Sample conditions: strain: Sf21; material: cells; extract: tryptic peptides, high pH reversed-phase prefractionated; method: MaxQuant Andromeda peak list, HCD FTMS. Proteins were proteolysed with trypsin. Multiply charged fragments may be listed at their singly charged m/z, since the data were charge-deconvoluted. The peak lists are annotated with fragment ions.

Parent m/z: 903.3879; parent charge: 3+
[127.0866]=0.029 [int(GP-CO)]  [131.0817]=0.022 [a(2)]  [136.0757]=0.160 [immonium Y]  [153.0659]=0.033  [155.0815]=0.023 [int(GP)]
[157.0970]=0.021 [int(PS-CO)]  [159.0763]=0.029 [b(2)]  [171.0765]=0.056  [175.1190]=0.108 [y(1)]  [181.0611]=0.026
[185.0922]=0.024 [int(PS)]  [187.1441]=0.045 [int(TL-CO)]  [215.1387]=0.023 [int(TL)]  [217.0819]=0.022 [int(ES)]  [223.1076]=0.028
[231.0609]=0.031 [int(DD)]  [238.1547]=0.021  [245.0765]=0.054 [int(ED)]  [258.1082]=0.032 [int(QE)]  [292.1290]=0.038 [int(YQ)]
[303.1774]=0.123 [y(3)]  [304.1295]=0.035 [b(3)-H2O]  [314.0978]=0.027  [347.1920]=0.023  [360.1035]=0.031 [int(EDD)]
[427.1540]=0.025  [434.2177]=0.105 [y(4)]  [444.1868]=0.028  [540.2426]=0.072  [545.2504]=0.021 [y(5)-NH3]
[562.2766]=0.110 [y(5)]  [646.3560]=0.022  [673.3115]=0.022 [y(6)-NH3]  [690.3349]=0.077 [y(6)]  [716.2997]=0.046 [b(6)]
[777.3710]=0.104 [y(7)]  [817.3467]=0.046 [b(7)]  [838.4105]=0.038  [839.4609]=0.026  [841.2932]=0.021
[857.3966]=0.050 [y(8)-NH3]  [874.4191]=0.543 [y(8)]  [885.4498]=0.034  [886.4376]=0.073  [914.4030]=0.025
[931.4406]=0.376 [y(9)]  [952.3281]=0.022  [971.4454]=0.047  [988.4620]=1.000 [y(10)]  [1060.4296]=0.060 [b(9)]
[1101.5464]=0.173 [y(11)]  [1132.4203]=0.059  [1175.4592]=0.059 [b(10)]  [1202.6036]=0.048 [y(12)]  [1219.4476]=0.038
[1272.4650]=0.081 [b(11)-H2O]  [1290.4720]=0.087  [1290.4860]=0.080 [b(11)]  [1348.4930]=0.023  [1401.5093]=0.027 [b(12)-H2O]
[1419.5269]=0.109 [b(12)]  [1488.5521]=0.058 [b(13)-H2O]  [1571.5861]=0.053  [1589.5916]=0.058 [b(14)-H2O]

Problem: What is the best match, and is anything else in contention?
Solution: ASYQEHTNEDDESTLGGPSQQMGAR - 99%

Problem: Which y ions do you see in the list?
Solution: y1, y3, y4, y5, y6, y7, y8, y9, y10, y11 and y12.

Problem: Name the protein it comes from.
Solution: Uncharacterized protein CG1161 (LOC118280163, A0A9R0ERQ0, Spodoptera frugiperda), residues 132 to 156 (not unique: other genes encoding it, 1).